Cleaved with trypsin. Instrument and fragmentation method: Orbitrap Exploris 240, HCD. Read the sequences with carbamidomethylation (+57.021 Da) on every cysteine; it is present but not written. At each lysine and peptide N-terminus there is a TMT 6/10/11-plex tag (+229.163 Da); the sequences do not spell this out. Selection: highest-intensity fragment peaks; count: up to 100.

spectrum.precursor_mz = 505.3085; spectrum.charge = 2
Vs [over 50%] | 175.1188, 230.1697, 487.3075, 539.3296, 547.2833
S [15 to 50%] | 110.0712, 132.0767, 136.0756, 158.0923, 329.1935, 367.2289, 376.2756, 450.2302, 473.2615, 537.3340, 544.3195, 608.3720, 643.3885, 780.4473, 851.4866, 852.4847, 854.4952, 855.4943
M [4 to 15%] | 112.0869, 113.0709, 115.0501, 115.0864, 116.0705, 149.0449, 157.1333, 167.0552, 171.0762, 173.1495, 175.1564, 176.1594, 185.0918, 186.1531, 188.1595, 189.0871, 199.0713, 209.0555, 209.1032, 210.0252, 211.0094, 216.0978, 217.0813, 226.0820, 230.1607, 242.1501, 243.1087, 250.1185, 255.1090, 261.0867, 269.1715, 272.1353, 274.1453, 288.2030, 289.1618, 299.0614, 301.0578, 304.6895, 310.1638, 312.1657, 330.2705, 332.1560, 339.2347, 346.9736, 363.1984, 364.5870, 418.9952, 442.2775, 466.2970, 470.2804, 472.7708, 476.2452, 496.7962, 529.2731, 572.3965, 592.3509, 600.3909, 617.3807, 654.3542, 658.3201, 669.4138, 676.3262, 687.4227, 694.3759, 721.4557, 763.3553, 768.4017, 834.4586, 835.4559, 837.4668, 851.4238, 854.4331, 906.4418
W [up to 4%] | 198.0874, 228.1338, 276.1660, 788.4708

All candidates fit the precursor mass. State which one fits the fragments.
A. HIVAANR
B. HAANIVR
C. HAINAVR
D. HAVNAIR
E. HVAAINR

HVAAINR, option E.

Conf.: probable, 95%
Peaks accounted for:
175.1188 → y1 +R
289.1618 → y2 +N
544.3195 → y5 +AAI
643.3885 → y6 +V
367.2289 → b1 +H
466.2970 → b2 +V
537.3340 → b3 +A
608.3720 → b4 +A
304.6895 → b4++
721.4557 → b5 +I
158.0923 → y1-NH3
272.1353 → y2-NH3
339.2347 → a1
496.7962 → prec-NH3++
242.1501 → internal VAA
110.0712 → imm. H
112.0869 → imm. R-NH3
230.1697 → whole tag